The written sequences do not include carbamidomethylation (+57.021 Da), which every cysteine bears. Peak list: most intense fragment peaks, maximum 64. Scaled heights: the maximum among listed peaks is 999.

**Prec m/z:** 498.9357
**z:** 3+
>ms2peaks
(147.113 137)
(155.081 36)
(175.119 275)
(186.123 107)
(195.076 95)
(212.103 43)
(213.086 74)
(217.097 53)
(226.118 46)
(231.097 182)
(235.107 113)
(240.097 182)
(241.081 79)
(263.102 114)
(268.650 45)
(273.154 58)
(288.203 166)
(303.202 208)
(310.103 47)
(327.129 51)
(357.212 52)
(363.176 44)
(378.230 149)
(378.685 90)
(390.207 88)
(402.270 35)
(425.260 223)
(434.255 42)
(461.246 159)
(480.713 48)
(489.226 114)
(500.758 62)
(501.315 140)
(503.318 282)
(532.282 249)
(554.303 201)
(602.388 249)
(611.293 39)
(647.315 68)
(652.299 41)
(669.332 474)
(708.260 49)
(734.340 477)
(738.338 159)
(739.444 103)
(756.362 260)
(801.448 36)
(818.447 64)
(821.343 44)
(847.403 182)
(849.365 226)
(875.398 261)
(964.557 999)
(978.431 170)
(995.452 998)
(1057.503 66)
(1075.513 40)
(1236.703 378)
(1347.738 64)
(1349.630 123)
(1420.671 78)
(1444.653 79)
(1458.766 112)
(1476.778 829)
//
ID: EESGKPGAHVTVK(+27.99)K
Probability correct: 90%
Mods: formylation on K13; Calculated monoisotopic mass: 1493.7838 Da; Precursor mass error: +1.0 ppm; Intensity explained: 32%; Bonds covered: 9 of 13; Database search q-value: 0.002; Protein: Heterogeneous nuclear ribonucleoproteins A2/B1 (HNRNPA2B1, P22626); Location: 100-113; Taxon: Homo sapiens; Observed mass: 1493.785 Da
Ions assigned: [(147.113, "y1"), (303.202, "y2"), (402.270, "y3"), (503.318, "y4"), (602.388, "y5"), (739.444, "y6"), (434.255, "y8 2+"), (964.557, "y9"), (1236.703, "y12"), (1347.738, "y13-H2O"), (241.081, "b2-H2O"), (738.338, "b8-H2O"), (875.398, "b9-H2O"), (1075.513, "b11-H2O"), (231.097, "a2"), (226.118, "PGA internal"), (273.154, "SGK internal"), (357.212, "TVK(+27.99) internal"), (363.176, "PGAH internal")]

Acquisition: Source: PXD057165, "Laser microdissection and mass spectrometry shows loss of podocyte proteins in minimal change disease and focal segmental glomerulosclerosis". organism=Homo sapiens. Conditions of this sample: material: kidney glomeruli (laser-microdissected, FFPE biopsy); clinical group: membranous nephropathy. Peptides were produced with trypsin as the protease. The instrument used was Q Exactive.